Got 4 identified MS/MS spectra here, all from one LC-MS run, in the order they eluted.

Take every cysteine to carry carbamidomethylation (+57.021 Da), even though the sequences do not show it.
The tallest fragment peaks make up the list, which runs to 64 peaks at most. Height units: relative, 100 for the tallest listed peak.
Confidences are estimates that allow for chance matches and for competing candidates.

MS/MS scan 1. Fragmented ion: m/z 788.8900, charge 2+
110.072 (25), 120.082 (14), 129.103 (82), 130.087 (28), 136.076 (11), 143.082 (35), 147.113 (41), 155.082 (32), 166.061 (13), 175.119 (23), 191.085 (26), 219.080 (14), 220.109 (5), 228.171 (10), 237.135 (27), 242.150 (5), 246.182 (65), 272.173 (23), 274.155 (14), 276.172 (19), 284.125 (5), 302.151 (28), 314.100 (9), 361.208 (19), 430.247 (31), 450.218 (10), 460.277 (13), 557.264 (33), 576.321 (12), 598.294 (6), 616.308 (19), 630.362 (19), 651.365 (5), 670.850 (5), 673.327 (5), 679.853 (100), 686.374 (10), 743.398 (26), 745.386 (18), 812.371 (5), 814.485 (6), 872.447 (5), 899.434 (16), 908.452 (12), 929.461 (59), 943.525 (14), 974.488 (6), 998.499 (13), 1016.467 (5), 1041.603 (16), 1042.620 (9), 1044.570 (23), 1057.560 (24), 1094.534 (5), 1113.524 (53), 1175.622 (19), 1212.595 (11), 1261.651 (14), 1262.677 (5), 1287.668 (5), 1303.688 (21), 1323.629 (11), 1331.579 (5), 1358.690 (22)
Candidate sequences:
#1 SMPGFKGEGPEVDVK | 99%
Modifications: none
Neutral mass: 1575.765 Da
Labelled peaks:
110.072 25 unassigned
120.082 14 imm(F)
129.103 82 y1-H2O
130.087 28 y1-NH3
136.076 11 unassigned
143.082 35 unassigned
147.113 41 y1
155.082 32 internal PG
166.061 13 unassigned
175.119 23 unassigned
191.085 26 a2
219.080 14 b2
220.109 5 unassigned
228.171 10 y2-H2O
237.135 27 unassigned
242.150 5 unassigned
246.182 65 y2
272.173 23 unassigned
274.155 14 unassigned
276.172 19 internal FK
284.125 5 internal EGP
302.151 28 internal PGF
314.100 9 unassigned
361.208 19 y3
430.247 31 internal PGFK
450.218 10 unassigned
460.277 13 y4
557.264 33 unassigned
576.321 12 unassigned
598.294 6 unassigned
616.308 19 internal PGFKGE
630.362 19 unassigned
651.365 5 unassigned
670.850 5 y13-H2O^2
673.327 5 unassigned
679.853 100 y13^2
686.374 10 y6
743.398 26 y7
745.386 18 y14^2
812.371 5 unassigned
814.485 6 unassigned
872.447 5 y8
899.434 16 unassigned
908.452 12 unassigned
929.461 59 y9
943.525 14 unassigned
974.488 6 unassigned
998.499 13 unassigned
1016.467 5 unassigned
1041.603 16 unassigned
1042.620 9 unassigned
1044.570 23 unassigned
1057.560 24 y10
1094.534 5 unassigned
1113.524 53 unassigned
1175.622 19 unassigned
1212.595 11 unassigned
1261.651 14 y12
1262.677 5 unassigned
1287.668 5 unassigned
1303.688 21 unassigned
1323.629 11 unassigned
1331.579 5 b13
1358.690 22 y13

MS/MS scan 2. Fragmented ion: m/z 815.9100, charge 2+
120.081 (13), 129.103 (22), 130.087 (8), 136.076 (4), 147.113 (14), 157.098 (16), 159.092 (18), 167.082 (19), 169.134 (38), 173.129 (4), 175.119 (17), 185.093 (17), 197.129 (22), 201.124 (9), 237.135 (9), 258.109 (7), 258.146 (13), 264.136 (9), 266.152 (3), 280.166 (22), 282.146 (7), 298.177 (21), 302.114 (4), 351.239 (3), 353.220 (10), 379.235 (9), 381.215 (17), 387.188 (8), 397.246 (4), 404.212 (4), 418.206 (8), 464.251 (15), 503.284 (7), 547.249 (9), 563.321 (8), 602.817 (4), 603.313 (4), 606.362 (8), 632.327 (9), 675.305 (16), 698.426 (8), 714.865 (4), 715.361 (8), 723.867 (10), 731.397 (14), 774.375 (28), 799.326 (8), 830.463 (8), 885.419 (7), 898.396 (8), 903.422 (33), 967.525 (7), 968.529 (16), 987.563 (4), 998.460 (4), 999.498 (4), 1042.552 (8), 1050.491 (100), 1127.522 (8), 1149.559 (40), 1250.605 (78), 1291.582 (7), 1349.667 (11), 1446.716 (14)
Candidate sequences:
#1 PSPVTVFEVQENER | 99%
Modifications: none
Neutral mass: 1629.805 Da
Labelled peaks:
120.081 13 imm(F)
129.103 22 unassigned
130.087 8 unassigned
136.076 4 unassigned
147.113 14 unassigned
157.098 16 a2
159.092 18 unassigned
167.082 19 b2-H2O
169.134 38 internal PV-CO
173.129 4 internal VT-CO
175.119 17 y1
185.093 17 b2
197.129 22 internal PV
201.124 9 internal VT
237.135 9 unassigned
258.109 7 internal QE
258.146 13 unassigned
264.136 9 b3-H2O
266.152 3 unassigned
280.166 22 internal PVT-H2O
282.146 7 b3
298.177 21 internal PVT
302.114 4 unassigned
351.239 3 unassigned
353.220 10 a4
379.235 9 unassigned
381.215 17 b4
387.188 8 unassigned
397.246 4 internal PVTV
404.212 4 unassigned
418.206 8 y3
464.251 15 b5-H2O
503.284 7 unassigned
547.249 9 y4
563.321 8 b6-H2O
602.817 4 unassigned
603.313 4 unassigned
606.362 8 unassigned
632.327 9 unassigned
675.305 16 y5
698.426 8 unassigned
714.865 4 y12-H2O^2
715.361 8 unassigned
723.867 10 y12^2
731.397 14 unassigned
774.375 28 y6
799.326 8 unassigned
830.463 8 unassigned
885.419 7 unassigned
898.396 8 unassigned
903.422 33 y7
967.525 7 unassigned
968.529 16 unassigned
987.563 4 unassigned
998.460 4 unassigned
999.498 4 unassigned
1042.552 8 unassigned
1050.491 100 y8
1127.522 8 unassigned
1149.559 40 y9
1250.605 78 y10
1291.582 7 unassigned
1349.667 11 y11
1446.716 14 y12

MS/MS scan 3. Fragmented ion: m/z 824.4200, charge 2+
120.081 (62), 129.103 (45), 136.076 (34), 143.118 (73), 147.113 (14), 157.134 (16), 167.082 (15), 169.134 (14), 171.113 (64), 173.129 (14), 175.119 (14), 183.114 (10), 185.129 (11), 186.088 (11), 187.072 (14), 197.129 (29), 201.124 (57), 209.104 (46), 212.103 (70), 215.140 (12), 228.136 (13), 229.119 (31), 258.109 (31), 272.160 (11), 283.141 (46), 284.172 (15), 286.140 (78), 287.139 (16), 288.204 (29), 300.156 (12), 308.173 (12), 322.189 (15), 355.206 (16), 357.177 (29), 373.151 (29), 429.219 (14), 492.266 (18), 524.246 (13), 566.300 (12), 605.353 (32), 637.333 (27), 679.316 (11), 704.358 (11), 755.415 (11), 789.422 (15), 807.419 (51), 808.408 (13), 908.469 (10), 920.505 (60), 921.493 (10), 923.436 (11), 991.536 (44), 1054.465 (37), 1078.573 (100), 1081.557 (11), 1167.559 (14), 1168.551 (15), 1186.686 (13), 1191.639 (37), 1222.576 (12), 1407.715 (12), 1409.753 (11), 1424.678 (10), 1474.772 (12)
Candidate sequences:
#1 [Carbamyl]-MPNALSALSDLHAHK | 99%
Modifications: carbamylation on the N-terminus
Neutral mass: 1646.825 Da
Labelled peaks:
120.081 62 unassigned
129.103 45 y1-H2O
136.076 34 unassigned
143.118 73 unassigned
147.113 14 y1
157.134 16 unassigned
167.082 15 unassigned
169.134 14 unassigned
171.113 64 unassigned
173.129 14 unassigned
175.119 14 unassigned
183.114 10 unassigned
185.129 11 unassigned
186.088 11 unassigned
187.072 14 unassigned
197.129 29 unassigned
201.124 57 unassigned
209.104 46 unassigned
212.103 70 unassigned
215.140 12 unassigned
228.136 13 unassigned
229.119 31 unassigned
258.109 31 unassigned
272.160 11 internal ALS
283.141 46 internal PNA
284.172 15 y2
286.140 78 unassigned
287.139 16 unassigned
288.204 29 unassigned
300.156 12 unassigned
308.173 12 unassigned
322.189 15 internal LHA
355.206 16 y3
357.177 29 unassigned
373.151 29 unassigned
429.219 14 unassigned
492.266 18 y4
524.246 13 unassigned
566.300 12 unassigned
605.353 32 y5
637.333 27 unassigned
679.316 11 unassigned
704.358 11 unassigned
755.415 11 unassigned
789.422 15 unassigned
807.419 51 y7
808.408 13 unassigned
908.469 10 unassigned
920.505 60 y8
921.493 10 unassigned
923.436 11 unassigned
991.536 44 y9
1054.465 37 unassigned
1078.573 100 y10
1081.557 11 unassigned
1167.559 14 unassigned
1168.551 15 unassigned
1186.686 13 unassigned
1191.639 37 y11
1222.576 12 unassigned
1407.715 12 unassigned
1409.753 11 unassigned
1424.678 10 unassigned
1474.772 12 unassigned

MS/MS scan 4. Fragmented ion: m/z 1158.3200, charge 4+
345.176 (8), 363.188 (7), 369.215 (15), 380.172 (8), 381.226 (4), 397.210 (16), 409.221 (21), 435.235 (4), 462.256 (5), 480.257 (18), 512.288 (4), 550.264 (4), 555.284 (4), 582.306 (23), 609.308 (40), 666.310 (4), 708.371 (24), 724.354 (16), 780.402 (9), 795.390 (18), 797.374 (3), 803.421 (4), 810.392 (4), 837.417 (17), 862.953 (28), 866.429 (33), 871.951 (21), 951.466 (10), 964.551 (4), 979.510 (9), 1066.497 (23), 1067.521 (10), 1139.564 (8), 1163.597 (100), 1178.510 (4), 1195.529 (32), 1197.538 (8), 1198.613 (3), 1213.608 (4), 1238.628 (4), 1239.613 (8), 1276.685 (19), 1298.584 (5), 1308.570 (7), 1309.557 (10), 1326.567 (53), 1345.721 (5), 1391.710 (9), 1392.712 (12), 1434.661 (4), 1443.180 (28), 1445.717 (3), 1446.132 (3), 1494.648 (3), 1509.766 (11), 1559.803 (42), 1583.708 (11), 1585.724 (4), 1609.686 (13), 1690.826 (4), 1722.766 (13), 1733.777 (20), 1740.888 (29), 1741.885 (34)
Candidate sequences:
#1 KLKECCEKPLLEKSHCIAEVENDEMPADLPSLAADFVESK | 90%
Modifications: only the fixed ones
Neutral mass: 4629.251 Da
Labelled peaks:
345.176 8 y3-H2O
363.188 7 y3
369.215 15 internal PSLA
380.172 8 unassigned
381.226 4 unassigned
397.210 16 internal PADL
409.221 21 unassigned
435.235 4 unassigned
462.256 5 y4
480.257 18 unassigned
512.288 4 unassigned
550.264 4 unassigned
555.284 4 unassigned
582.306 23 y11^2
609.308 40 unassigned
666.310 4 unassigned
708.371 24 unassigned
724.354 16 y6
780.402 9 y15^2
795.390 18 y7
797.374 3 unassigned
803.421 4 unassigned
810.392 4 unassigned
837.417 17 y16-NH3^2
862.953 28 unassigned
866.429 33 y8
871.951 21 unassigned
951.466 10 unassigned
964.551 4 unassigned
979.510 9 y9
1066.497 23 unassigned
1067.521 10 unassigned
1139.564 8 unassigned
1163.597 100 y11
1178.510 4 unassigned
1195.529 32 unassigned
1197.538 8 unassigned
1198.613 3 unassigned
1213.608 4 unassigned
1238.628 4 unassigned
1239.613 8 unassigned
1276.685 19 y12
1298.584 5 unassigned
1308.570 7 unassigned
1309.557 10 unassigned
1326.567 53 unassigned
1345.721 5 unassigned
1391.710 9 y13
1392.712 12 y13 isotope
1434.661 4 unassigned
1443.180 28 unassigned
1445.717 3 y14-NH3
1446.132 3 unassigned
1494.648 3 unassigned
1509.766 11 unassigned
1559.803 42 y15
1583.708 11 unassigned
1585.724 4 unassigned
1609.686 13 unassigned
1690.826 4 y16
1722.766 13 unassigned
1733.777 20 unassigned
1740.888 29 unassigned
1741.885 34 unassigned

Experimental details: Derived from Homo sapiens. Biopsies homogenized in sodium deoxycholate buffer, FASP trypsin digestion, ethyl acetate phase inversion cleanup; nanoLC C18 50 cm column, 225 min gradient, Q Exactive Plus positive mode DDA top12, technical triplicates. Experimental condition: material: colon mucosa biopsy (sigmoid); clinical group: healthy control; method: nanoLC C18, Q Exactive Plus, positive DDA, label-free. The fragments were produced by HCD.